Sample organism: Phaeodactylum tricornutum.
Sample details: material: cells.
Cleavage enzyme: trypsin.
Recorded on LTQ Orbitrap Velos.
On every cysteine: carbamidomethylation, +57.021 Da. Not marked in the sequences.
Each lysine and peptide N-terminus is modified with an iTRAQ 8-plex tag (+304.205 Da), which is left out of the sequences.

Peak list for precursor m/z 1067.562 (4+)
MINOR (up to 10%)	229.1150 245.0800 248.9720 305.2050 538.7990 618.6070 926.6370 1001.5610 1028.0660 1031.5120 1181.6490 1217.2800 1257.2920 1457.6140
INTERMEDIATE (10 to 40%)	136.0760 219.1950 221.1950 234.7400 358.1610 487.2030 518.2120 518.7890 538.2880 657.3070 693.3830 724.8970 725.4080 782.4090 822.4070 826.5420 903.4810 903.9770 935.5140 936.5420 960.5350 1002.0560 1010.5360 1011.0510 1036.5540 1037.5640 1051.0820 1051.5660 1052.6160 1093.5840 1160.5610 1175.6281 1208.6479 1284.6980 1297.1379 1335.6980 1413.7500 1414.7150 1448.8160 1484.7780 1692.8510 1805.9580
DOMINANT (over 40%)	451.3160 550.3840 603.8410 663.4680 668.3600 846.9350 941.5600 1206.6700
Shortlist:
* AM[Oxidation]GIELTGIELDEILTVAFDTTEAEDDLDYIVK [0.99]
Formula: C175[13C]14H304N40[15N]2O66S
Explained intensity: 51%
Cleavages seen: 17 of 32
From protein: Protein translocase subunit SecA (secA, B7FNY2)
Position in protein: 580-612
Taxon: Phaeodactylum tricornutum
Stretches of unproven order: A1-I4, E5-L6, D12-E13, L15-E23, D26-L28
Interpreted peaks: 451.3160: y1 | 550.3840: y2 | 1206.6700: b9 | 663.4680: y3 | 941.5600: y5 | 826.5420: y4 | 1037.5640: b7 13C | 358.1610: int. ELD | 935.5140: b6 | 1093.5840: b8 | 1036.5540: b7 | 1484.7780: y10 | 1413.7500: y9 | 693.3830: b4 | 1335.6980: b10 | 1284.6980: y8 | 487.2030: int. ELDE | 1692.8510: b13 | 136.0760: imm(Y) | 1448.8160: b11 | 1805.9580: b14